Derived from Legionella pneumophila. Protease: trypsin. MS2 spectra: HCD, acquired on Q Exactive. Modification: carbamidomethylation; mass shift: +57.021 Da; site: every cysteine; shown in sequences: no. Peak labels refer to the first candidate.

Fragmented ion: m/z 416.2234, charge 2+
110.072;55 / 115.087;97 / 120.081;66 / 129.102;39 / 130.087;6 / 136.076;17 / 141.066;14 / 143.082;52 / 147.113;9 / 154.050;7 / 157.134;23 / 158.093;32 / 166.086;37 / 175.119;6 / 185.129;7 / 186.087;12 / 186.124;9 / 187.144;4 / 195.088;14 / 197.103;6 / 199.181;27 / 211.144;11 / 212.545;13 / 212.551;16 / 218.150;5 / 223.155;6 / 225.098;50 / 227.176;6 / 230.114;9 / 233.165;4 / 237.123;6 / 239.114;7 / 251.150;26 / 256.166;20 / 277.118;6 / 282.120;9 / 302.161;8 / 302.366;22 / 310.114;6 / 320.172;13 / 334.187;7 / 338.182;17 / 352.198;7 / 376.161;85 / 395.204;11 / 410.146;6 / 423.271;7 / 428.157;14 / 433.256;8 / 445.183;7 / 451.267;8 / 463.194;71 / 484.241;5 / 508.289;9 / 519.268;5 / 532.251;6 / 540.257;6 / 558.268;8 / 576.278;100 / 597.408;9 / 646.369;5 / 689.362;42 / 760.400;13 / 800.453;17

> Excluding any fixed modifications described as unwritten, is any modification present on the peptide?
No, nothing to report.

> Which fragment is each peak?
y3 at 376.161; y4 at 463.194; y5 at 576.278; y6 at 689.362; y7 at 760.400; b2 at 143.082; b3 at 256.166; y4-H2O at 445.183; y5-H2O at 558.268; a2 at 115.087; int AI-CO at 157.134; int AI at 185.129; int HG at 195.088; int SH-CO at 197.103; int IL-CO at 199.181; int SH at 225.098; int IL at 227.176; int SHG at 282.120; int LSH-H2O at 320.172; int LSH at 338.182; int LSHG at 395.204; int ILSH at 451.267; imm(H) at 110.072; imm(Y) at 136.076

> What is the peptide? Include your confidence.
AAILSHGY
Chance of being right: 0.99

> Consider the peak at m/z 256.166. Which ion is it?
m/z 256.166 corresponds to b3, i.e. the first 3 residues (AAI), charge 1+.

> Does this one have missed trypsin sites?
Zero.

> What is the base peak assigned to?
Assignment for m/z 576.278: y5, i.e. the last 5 residues (LSHGY), charge 1+.

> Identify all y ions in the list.
y3, y4, y5, y6 and y7.